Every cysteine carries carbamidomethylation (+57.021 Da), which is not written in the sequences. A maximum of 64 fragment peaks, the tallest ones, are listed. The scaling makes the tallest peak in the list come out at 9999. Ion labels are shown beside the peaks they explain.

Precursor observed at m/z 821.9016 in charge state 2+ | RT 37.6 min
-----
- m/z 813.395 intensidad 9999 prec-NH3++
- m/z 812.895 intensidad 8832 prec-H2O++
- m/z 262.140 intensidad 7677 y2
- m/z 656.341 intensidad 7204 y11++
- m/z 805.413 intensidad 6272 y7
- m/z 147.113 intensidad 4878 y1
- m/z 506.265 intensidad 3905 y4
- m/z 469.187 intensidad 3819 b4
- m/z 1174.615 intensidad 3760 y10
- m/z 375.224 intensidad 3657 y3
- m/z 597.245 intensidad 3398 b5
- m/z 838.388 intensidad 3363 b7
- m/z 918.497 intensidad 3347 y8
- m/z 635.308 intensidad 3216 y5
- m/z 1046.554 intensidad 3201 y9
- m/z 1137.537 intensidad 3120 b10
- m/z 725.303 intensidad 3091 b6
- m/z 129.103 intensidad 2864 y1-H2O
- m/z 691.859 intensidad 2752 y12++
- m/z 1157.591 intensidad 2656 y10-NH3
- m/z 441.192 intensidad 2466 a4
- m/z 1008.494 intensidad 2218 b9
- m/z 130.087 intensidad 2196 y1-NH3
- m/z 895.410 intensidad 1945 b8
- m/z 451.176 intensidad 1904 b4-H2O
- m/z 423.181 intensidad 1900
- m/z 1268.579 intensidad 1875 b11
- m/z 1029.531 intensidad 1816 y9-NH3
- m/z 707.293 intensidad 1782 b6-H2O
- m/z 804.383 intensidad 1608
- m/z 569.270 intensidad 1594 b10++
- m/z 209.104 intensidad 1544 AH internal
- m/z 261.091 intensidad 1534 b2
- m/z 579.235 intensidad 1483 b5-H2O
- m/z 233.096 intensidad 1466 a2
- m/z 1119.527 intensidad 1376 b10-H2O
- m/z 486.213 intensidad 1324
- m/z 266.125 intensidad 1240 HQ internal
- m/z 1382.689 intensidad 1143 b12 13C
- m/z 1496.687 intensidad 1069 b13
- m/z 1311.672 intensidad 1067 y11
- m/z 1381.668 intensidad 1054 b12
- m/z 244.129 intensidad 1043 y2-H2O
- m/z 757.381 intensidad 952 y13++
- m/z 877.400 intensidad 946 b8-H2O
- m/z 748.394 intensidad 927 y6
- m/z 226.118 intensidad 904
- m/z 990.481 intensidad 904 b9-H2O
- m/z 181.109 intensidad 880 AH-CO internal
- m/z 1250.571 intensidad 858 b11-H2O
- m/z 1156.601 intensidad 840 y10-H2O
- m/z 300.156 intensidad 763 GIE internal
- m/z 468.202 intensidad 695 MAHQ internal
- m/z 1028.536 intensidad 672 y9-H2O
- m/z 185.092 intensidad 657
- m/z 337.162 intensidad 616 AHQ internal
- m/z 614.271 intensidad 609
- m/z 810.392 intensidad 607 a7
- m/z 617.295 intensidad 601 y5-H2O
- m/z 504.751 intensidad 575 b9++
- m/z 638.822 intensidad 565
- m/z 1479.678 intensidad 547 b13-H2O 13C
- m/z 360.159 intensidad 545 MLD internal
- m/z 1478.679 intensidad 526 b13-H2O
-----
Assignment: EMAHQQIGIEMLDK [99%]
Modified residues: none
Formula: C69H115N19O23S2
Bond coverage: 13 of 13
Neutral mass: 1641.789 Da

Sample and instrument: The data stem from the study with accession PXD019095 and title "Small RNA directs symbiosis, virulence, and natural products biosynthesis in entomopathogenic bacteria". The sample analysed here came from Photorhabdus laumondii. The digest was prepared with trypsin. Data were collected on Q Exactive.